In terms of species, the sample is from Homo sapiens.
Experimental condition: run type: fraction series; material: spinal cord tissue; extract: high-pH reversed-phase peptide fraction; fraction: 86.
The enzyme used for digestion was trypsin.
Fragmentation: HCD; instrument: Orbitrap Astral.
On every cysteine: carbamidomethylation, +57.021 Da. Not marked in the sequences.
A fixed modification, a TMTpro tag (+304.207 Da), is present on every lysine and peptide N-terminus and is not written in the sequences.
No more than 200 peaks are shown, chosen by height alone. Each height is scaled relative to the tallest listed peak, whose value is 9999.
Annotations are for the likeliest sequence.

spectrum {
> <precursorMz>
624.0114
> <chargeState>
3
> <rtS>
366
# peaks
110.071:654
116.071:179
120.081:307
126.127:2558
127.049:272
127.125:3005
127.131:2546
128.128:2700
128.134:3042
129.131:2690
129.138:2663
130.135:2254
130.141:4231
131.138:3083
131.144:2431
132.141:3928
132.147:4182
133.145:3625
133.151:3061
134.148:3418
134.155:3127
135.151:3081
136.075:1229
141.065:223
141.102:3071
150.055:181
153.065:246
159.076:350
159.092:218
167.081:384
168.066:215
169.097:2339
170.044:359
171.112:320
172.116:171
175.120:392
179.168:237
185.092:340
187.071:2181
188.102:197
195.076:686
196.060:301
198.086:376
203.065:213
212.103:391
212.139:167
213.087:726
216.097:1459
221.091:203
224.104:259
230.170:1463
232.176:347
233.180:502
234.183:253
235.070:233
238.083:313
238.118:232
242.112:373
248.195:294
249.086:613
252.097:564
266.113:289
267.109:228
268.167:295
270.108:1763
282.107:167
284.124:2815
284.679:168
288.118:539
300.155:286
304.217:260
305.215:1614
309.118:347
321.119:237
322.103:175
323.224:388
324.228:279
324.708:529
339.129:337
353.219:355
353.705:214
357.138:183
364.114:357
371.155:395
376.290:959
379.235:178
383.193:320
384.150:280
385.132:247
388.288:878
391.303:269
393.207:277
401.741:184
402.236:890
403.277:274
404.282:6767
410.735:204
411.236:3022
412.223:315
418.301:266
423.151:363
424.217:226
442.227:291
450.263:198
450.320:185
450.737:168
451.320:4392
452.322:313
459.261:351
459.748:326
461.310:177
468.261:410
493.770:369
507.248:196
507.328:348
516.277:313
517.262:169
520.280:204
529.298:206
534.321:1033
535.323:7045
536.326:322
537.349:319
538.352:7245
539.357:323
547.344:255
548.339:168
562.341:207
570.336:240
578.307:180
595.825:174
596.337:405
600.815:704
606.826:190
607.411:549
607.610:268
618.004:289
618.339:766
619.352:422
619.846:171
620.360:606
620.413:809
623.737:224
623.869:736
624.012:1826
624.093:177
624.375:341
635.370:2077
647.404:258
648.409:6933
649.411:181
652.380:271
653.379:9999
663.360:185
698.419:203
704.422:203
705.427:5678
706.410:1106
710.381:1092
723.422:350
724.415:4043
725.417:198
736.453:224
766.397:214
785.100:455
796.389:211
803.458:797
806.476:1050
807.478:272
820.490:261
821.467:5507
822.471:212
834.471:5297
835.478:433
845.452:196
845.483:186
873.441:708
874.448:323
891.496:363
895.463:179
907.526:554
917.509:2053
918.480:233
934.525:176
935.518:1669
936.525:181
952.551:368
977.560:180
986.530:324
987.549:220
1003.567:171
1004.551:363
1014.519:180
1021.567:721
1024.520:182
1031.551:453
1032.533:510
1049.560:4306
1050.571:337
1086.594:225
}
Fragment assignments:
m/z 451.320: y1
m/z 538.352: y2
m/z 653.379: y3
m/z 724.415: y4
m/z 821.467: y5
m/z 411.236: y5 2+
m/z 468.261: y6 2+
m/z 404.282: b1
m/z 535.323: b2
m/z 648.409: b3
m/z 705.427: b4
m/z 834.471: b5
m/z 935.518: b6
m/z 1049.560: b7
m/z 635.370: y3-H2O
m/z 706.410: y4-H2O
m/z 353.705: y4-H2O 2+
m/z 803.458: y5-H2O
m/z 402.236: y5-H2O 2+
m/z 918.480: y6-NH3
m/z 459.748: y6-NH3 2+
m/z 917.509: b6-H2O
m/z 1031.551: b7-H2O
m/z 1032.533: b7-NH3
m/z 376.290: a1
m/z 507.328: a2
m/z 620.413: a3
m/z 806.476: a5
m/z 907.526: a6
m/z 1021.567: a7
m/z 618.004: precursor-H2O 3+
m/z 618.339: precursor-NH3 3+
m/z 624.012: precursor 3+
m/z 141.102: int PA-CO
m/z 159.076: int GE-CO
m/z 169.097: int PA
m/z 171.112: int LG
m/z 187.071: int GE
m/z 188.102: int TN-CO
m/z 198.086: int TN-H2O
m/z 203.065: int DS
m/z 212.103: int NP
m/z 216.097: int TN
m/z 270.108: int GET-H2O
m/z 284.124: int PAD
m/z 288.118: int GET
m/z 300.155: int LGE
m/z 371.155: int PADS
m/z 305.215: intact tag
m/z 126.127: reporter
m/z 127.125: reporter
m/z 127.131: reporter
m/z 128.128: reporter
m/z 128.134: reporter
m/z 129.131: reporter
m/z 129.138: reporter
m/z 130.135: reporter
m/z 130.141: reporter
m/z 131.138: reporter
m/z 131.144: reporter
m/z 132.141: reporter
m/z 132.147: reporter
m/z 133.145: reporter
m/z 133.151: reporter
m/z 134.148: reporter
m/z 134.155: reporter
m/z 135.151: reporter
m/z 452.322: y1 isotope
m/z 536.326: b2 isotope
m/z 539.357: y2 isotope
m/z 649.411: b3 isotope
m/z 725.417: y4 isotope
m/z 807.478: a5 isotope
m/z 822.471: y5 isotope
m/z 835.478: b5 isotope
m/z 936.525: b6 isotope
m/z 1050.571: b7 isotope
Candidate peptides:
1. VMLGETNPADSK | high
Modifications: only the fixed ones | Formula: C68[13C]14H138N16[15N]4O26S | Calculated mass: 1869.0163 Da | Explained intensity: 80% | Bonds covered: 11 of 11 | Measured neutral mass: 1869.012 Da